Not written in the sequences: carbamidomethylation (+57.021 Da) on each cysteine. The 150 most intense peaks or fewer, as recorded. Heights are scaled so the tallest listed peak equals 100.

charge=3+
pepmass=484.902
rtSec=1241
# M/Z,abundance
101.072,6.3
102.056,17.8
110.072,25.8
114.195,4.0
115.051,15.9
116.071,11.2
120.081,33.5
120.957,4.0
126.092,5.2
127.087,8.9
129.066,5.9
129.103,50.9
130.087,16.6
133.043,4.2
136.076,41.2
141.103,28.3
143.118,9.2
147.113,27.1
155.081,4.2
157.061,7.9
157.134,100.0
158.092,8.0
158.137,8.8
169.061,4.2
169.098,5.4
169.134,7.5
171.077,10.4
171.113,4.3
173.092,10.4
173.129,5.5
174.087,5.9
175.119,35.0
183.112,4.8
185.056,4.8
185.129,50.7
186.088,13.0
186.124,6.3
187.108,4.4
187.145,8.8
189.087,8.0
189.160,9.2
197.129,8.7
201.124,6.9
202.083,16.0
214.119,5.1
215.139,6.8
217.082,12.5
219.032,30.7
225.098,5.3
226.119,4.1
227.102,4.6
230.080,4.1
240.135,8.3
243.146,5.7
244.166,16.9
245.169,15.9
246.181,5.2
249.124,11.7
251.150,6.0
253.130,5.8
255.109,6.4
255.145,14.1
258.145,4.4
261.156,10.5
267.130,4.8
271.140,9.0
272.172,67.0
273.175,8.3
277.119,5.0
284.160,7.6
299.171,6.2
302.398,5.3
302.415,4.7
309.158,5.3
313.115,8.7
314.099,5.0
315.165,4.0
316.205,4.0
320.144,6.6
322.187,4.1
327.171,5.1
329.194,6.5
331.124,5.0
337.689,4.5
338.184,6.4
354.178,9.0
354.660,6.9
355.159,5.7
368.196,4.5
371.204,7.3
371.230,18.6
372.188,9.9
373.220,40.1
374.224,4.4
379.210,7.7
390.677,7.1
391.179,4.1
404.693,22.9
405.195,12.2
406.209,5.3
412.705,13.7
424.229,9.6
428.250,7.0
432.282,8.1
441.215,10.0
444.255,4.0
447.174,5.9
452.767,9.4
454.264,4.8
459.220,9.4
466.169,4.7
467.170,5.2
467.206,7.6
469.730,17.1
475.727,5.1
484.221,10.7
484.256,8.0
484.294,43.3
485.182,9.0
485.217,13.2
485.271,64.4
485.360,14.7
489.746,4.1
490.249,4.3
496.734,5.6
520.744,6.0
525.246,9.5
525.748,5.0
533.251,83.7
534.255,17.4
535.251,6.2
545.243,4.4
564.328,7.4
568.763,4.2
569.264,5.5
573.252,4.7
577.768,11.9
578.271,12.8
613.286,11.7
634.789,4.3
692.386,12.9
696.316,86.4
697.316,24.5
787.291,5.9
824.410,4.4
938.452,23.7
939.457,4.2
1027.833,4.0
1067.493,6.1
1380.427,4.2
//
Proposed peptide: LANSEK(gg)YCTPR
Certainty: high
Also possible: none close
Modified residues: a diglycine remnant of ubiquitin on K6
Elemental formula: C60H97N19O21S
Theoretical neutral mass: 1451.6827 Da
Bond coverage: 9 of 10
From protein: Lysine-specific demethylase 4B (KDM4B, O94953)
Position in protein: 101-111
Observed mass: 1451.684 Da
Fragment assignments: a2 (157.134) | y5 (696.316) | y4 (533.251) | y2 (272.172) | b2 (185.129) | imm Y (136.076) | y3 (373.220) | y1 (175.119) | y5 isotope (697.316) | y6 (938.452) | imm E (102.056) | y4 isotope (534.255) | y6++ (469.730) | int(NS) (202.083) | y2-NH3 (255.145) | int(AN) (186.088) | y8++ isotope (578.271) | int(SE) (217.082) | y8++ (577.768) | int(EK(gg)) (372.188) | y7-H2O++ (525.246) | int(SEK(gg)) (459.220) | int(EK(gg)-H2O) (354.178) | a2 isotope (158.137) | int(NSE-H2O) (313.115) | y2 isotope (273.175) | int(SE-CO) (189.087) | y1-NH3 (158.092) | int(EK(gg)Y) (535.251) | b3 (299.171) | y7 (1067.493) | int(NS-CO) (174.087) | y8-H2O++ isotope (569.264) | int(K(gg)Y) (406.209) | y7-H2O++ isotope (525.748) | int(NSE) (331.124) | y4++ (267.130) | b4-H2O (368.196) | y3 isotope (374.224) | y9++ (634.789) | imm C(cam) (133.043) | y6 isotope (939.457) | y8-H2O++ (568.763)

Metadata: Species of origin: Homo sapiens. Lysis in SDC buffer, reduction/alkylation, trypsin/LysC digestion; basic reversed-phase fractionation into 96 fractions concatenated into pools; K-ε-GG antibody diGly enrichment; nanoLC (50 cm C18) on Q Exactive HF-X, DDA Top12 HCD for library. Recorded for this sample: strain: U2OS; material: cells; treatment: MG132 (proteasome inhibitor); dose: 10 µM; time: 4 h; medium: DMEM with 10% fetal bovine serum; extract: diGly (K-ε-GG) antibody enrichment; fraction: pool P1. Enzymatic digestion was performed using trypsin. Acquired with HCD fragmentation.